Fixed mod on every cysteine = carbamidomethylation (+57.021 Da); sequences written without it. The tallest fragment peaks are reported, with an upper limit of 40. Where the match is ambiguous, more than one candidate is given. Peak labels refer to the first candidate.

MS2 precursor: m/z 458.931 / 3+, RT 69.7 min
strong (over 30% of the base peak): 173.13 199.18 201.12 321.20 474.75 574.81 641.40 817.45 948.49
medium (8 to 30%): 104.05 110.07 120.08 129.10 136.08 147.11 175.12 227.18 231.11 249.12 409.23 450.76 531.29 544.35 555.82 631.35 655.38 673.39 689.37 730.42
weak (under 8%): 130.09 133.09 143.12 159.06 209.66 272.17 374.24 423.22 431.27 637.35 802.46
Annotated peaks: 147.11 is y1; 431.27 is y3; 673.39 is y5; 730.42 is y6; 817.45 is y7; 409.23 is y7++; 948.49 is y8; 474.75 is y8++; 531.29 is y9++; 574.81 is y10++; 631.35 is y11++; 227.18 is b2; 129.10 is y1-H2O; 130.09 is y1-NH3; 199.18 is a2; 173.13 is int(IS-CO); 201.12 is int(IS); 104.05 is imm M
Putative peptide: LISLMSGELQRK (0.99)
Mods: none; Matched intensity: 60%; Backbone bonds with an ion: 9 of 11; Protein: C2 domain-containing protein 5 (C2CD5, Q86YS7); Location: 195-206; Organism: Homo sapiens; Observed mass: 1373.771 Da; Order not shown by the fragments: E8-L9, Q10-R11

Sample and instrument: Material from Homo sapiens was analysed. Conditions of this sample: material: cultured breast cancer cells. Proteolysis was carried out with trypsin. Which fragmentation method? HCD.